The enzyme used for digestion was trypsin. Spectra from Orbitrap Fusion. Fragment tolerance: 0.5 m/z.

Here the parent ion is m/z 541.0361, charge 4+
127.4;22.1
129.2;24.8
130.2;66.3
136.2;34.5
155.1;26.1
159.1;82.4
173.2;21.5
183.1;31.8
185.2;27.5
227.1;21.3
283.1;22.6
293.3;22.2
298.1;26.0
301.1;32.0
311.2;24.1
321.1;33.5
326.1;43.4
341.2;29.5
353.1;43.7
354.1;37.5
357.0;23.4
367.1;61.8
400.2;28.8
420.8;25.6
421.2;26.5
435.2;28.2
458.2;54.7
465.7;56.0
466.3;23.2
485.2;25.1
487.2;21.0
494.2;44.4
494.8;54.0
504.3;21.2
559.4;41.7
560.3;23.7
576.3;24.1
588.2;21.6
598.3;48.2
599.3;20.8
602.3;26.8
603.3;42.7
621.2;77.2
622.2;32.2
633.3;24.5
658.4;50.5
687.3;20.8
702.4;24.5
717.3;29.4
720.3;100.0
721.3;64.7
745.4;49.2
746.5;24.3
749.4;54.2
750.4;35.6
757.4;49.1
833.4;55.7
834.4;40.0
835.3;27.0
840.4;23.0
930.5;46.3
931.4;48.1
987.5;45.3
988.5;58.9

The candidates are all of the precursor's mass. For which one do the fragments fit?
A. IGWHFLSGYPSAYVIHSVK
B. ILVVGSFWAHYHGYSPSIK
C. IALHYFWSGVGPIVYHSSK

C, which is IALHYFWSGVGPIVYHSSK. Looking at matched b and y ions, we get 8 for A, 6 for B and 21 for C.

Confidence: near certain
Assigned peaks:
- y(3)+, 321.1
- y(4)+, 458.2
- y(5)+, 621.2
- y(5)++, 311.2
- y(6)+, 720.3
- y(7)+, 833.4
- y(8)+, 930.5
- y(9)+, 987.5
- y(9)++, 494.8
- y(15)+++, 576.3
- b(2)+, 185.2
- b(3)+, 298.1
- b(4)+, 435.2
- b(5)+, 598.3
- b(6)+, 745.4
- b(7)+, 931.4
- b(10)++, 588.2
- y(6)-H2O+, 702.4
- y(9)-H2O++, 485.2
- a(6)+, 717.3
- imm(Y), 136.2
- imm(W), 159.1
- b(5)+ M+1, 599.3
- y(5)+ M+1, 622.2
- b(6)+ M+1, 746.5